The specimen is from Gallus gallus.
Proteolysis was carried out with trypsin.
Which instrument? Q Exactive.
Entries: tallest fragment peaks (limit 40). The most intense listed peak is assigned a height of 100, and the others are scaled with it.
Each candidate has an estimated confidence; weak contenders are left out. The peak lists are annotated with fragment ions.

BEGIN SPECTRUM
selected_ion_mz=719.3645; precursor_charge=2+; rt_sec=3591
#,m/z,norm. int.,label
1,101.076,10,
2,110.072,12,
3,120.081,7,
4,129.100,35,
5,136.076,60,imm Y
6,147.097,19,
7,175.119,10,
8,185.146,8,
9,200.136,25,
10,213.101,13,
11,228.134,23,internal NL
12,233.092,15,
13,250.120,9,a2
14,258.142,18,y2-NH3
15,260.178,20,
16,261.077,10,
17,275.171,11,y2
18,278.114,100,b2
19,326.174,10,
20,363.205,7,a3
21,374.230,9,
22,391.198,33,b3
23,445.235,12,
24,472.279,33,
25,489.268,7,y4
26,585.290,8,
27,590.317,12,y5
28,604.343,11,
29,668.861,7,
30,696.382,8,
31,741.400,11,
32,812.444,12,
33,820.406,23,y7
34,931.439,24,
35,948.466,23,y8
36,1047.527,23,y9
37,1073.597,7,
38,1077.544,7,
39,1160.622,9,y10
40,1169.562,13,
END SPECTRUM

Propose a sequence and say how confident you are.
YNLVQTETDVQK [high, 99%]

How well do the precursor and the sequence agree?
theoretical_mz=719.3646; error=-0.2 ppm.

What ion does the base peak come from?
Peak at m/z 278.114, assigned b2: the first 2 residues (YN), charge 1+.